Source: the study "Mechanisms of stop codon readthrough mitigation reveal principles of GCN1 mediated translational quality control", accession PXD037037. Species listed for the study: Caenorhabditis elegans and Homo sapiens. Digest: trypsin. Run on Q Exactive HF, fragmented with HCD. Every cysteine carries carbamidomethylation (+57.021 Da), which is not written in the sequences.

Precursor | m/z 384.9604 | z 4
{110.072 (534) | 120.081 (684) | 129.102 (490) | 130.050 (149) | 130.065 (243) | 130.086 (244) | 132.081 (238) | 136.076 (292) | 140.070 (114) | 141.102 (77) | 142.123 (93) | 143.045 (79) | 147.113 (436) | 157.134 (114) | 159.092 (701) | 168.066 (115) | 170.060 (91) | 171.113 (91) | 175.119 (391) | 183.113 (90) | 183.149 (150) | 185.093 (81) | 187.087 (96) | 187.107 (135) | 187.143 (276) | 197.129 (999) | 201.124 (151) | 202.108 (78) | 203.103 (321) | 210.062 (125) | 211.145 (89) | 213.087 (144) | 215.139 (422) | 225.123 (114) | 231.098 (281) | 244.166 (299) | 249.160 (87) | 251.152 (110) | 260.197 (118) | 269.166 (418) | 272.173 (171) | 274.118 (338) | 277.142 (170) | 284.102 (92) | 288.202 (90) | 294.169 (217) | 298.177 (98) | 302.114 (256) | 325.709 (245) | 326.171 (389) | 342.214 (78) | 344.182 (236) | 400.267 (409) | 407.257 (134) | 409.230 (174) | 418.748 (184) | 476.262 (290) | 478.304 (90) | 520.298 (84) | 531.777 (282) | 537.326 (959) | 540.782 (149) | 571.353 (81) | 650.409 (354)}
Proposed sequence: ITELEDWIHRPK (high)
Calculated mass: 1535.8096 Da | Precursor error: +1.9 ppm | Share of listed intensity explained: 66% | Measured neutral mass: 1535.812 Da | Stretches of unproven order: I1-T2
Annotation:
110.072 → H immonium
129.102 → y1-H2O
130.086 → y1-NH3
147.113 → y1
159.092 → W immonium
187.143 → a2
197.129 → b2-H2O
203.103 → int TE-CO
213.087 → int TE-H2O
215.139 → b2
231.098 → int TE
244.166 → y2
251.152 → int IH
269.166 → y4++
274.118 → int DW-CO
294.169 → int HR
302.114 → int DW
325.709 → y5++
326.171 → b3-H2O
344.182 → b3
400.267 → y3
418.748 → y6++
476.262 → y7++
520.298 → y4-NH3
531.777 → y8-H2O++
537.326 → y4
540.782 → y8++
650.409 → y5